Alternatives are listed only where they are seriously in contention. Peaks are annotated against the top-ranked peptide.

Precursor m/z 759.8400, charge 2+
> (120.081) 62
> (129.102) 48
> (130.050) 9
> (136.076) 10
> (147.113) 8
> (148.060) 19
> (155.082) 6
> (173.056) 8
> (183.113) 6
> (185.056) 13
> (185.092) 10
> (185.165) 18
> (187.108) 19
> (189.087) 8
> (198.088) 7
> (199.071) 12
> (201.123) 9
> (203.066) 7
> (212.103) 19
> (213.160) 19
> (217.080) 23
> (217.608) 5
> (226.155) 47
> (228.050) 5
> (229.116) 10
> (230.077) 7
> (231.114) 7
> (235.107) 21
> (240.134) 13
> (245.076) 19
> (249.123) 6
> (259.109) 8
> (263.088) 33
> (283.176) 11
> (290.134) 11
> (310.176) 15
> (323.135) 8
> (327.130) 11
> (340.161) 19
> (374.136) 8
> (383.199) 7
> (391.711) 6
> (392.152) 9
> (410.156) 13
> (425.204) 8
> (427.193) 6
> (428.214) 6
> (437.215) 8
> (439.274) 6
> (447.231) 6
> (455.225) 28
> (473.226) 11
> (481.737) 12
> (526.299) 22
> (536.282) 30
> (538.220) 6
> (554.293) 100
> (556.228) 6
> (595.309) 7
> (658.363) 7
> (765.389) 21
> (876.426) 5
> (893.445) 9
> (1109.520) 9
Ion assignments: imm F = 120.081; y1-H2O = 130.050; y1 = 148.060; int(GP) = 155.082; b2 = 173.056; int(PN) = 212.103; int(PK) = 226.155; b3 = 230.077; y2-H2O = 245.076; y2 = 263.088; int(GPK) = 283.176; b4 = 327.130; int(PNQ) = 340.161; b8(2+) = 383.199; y3 = 410.156; int(PNQS) = 427.193; b5-H2O = 437.215; b9(2+) = 447.231; b5 = 455.225; b10-H2O(2+) = 481.737; a6 = 526.299; b6-H2O = 536.282; b6 = 554.293; b8 = 765.389; b9-NH3 = 876.426; b9 = 893.445; b11 = 1109.520
Peptide: DGGPKVPNQSEFDE 99%
Mods: none | Formula: C64H95N17O26 | Bond coverage: 10 of 13 | Neutral mass: 1517.665 Da | Order not fixed by the main ion series: D1-G2, P7-N8, S10-E11

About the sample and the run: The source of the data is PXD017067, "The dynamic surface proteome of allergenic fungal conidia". The sample: organism: Alternaria alternata; material: resting conidia. Proteolysis was carried out with trypsin. Measurements were performed with Q Exactive as the instrument.